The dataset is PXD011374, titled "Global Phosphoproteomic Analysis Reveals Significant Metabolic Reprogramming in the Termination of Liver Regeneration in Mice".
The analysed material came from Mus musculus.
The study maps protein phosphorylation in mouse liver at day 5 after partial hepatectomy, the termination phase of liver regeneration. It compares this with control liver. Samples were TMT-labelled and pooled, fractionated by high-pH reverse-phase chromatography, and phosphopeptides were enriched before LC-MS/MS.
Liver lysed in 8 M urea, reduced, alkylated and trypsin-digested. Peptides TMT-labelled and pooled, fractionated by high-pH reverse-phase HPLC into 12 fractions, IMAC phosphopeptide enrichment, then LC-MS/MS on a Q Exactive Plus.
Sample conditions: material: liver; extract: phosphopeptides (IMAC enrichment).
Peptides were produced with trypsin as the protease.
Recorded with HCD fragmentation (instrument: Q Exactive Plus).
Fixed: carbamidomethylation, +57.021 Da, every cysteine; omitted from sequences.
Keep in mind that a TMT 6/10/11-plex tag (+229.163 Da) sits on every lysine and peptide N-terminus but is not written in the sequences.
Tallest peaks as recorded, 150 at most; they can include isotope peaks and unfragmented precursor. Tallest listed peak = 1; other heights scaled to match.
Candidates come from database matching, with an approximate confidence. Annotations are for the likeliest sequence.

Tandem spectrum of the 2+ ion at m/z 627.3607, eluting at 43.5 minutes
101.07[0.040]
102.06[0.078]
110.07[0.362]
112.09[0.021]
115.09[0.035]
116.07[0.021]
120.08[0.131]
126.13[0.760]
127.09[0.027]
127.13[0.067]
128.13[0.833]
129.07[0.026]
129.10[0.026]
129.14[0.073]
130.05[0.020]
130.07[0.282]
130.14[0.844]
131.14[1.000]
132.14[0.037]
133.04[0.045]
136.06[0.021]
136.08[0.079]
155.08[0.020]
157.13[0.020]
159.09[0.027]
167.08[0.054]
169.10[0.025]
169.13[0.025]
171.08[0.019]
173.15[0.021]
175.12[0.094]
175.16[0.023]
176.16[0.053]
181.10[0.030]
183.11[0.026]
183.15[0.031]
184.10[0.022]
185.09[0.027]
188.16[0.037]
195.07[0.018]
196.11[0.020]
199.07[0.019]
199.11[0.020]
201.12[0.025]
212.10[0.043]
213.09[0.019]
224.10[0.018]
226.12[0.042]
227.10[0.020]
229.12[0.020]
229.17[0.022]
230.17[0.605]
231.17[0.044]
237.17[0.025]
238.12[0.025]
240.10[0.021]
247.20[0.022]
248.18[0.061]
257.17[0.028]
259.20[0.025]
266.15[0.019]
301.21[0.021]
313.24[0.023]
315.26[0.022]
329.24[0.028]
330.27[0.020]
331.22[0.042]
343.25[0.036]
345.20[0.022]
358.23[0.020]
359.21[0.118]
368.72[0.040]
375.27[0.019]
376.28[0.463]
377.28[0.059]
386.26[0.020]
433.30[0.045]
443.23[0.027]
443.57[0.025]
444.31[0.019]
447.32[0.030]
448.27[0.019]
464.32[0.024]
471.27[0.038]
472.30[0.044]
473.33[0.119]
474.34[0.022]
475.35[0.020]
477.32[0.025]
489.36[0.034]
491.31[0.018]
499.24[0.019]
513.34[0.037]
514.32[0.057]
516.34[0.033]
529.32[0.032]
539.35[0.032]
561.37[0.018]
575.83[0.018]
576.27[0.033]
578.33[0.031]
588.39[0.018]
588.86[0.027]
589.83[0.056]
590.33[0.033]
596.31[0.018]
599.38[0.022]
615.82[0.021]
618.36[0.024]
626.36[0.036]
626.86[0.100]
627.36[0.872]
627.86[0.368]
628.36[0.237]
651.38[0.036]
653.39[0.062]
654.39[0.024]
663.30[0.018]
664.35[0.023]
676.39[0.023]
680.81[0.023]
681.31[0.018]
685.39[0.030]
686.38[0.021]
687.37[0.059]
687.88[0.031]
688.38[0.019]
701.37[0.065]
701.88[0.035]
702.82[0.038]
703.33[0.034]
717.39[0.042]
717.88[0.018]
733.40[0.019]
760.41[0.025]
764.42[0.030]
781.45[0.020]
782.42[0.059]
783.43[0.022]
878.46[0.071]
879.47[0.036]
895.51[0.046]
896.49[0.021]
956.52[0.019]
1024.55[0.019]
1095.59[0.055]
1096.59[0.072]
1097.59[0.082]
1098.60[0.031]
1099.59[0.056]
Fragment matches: 376.28 y1 | 491.31 y2 | 578.33 y3 | 782.42 y5 | 895.51 y6 | 359.21 b1 | 472.30 b2 | 529.32 b3 | 676.39 b4 | 764.42 y5-H2O | 331.22 a1 | 444.31 a2 | 627.36 prec^2 | 102.06 immonium E | 120.08 immonium F | 230.17 intact tag | 126.13 reporter ion | 127.13 reporter ion | 128.13 reporter ion | 129.14 reporter ion | 130.14 reporter ion | 131.14 reporter ion | 132.14 reporter ion iso1 | 231.17 intact tag iso1 | 377.28 y1 iso1 | 627.86 prec^2 iso1 | 628.36 prec^2 iso2 | 783.43 y5 iso1
Potential peptides: {"EIGFSDK": "probable"}
Elemental formula: C51[13C]8H94N10[15N]2O17 | Theoretical neutral mass: 1252.7069 Da | Mass error: -0.0 ppm | Share of listed intensity explained: 61% | Bond coverage: 6 of 6 | Protein match: Carbamoyl-phosphate synthase [ammonia], mitochondrial (Cps1, Q8C196) | Protein's organism: Mus musculus | Neutral mass: 1252.707 Da